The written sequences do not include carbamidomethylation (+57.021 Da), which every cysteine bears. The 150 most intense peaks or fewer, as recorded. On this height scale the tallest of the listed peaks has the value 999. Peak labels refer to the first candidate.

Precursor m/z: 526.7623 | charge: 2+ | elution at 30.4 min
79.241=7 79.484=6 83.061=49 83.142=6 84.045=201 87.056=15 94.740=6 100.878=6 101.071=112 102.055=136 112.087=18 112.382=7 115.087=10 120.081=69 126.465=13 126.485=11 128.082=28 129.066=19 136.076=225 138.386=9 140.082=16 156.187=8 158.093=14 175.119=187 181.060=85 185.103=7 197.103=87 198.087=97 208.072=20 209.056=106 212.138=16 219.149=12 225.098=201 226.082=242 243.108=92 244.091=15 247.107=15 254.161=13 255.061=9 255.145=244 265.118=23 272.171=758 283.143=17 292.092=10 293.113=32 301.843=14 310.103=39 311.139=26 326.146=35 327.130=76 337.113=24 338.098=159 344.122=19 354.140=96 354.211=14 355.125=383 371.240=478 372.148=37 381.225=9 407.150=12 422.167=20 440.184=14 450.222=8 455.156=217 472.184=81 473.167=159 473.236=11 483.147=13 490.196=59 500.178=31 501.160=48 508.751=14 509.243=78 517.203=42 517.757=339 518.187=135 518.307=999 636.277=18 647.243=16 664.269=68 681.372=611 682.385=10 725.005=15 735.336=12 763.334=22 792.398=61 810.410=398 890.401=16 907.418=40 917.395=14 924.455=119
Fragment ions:
518.307,y4
272.171,y2
681.372,y5
371.240,y3
810.410,y6
355.125,b3-NH3
517.757,precursor-H2O^2
255.145,y2-NH3
226.082,b2-NH3
136.076,immonium Y
84.045,immonium E-H2O
225.098,b2-H2O
175.119,y1
102.055,immonium E
518.187,b4-NH3
924.455,y7
101.071,a1
354.140,b3-H2O
243.108,b2
120.081,immonium F
664.269,b5-H2O
792.398,y6-H2O
517.203,b4-H2O
372.148,b3
293.113,internal EY
311.139,internal YF
265.118,internal EY-CO
763.334,b6-H2O
112.087,immonium R-NH3
283.143,internal YF-CO
244.091,internal NE
87.056,immonium N
158.093,y1-NH3
440.184,internal EYF
354.211,y3-NH3
254.161,y2-H2O
Peptide call: QNEYFVPR
Conf.: high
Other possibilities: none close
PTMs: none
Elemental formula: C48H69N13O14
Calculated mass: 1051.5087 Da
Precursor error: +1.3 ppm
Explained intensity: 77%
Bonds covered: 7 of 7
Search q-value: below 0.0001
Protein: Transcription factor RfeG (SMACR_05387, A0A8S8ZQR4)
Position in protein: 20-27
Protein's organism: Sordaria macrospora
Precursor neutral mass: 1051.510 Da
Residues the ladder does not order: none

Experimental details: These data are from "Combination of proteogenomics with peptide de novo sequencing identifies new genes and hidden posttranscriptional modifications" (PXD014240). Material from Sordaria macrospora was analysed. Sample conditions: strain: R19027 (wild type); genotype: wild type; genome: PRJNA391581; material: mycelium; time: 7 days; medium: BMM liquid medium; method: trypsin digestion, pH 8. Proteolysis was carried out with trypsin.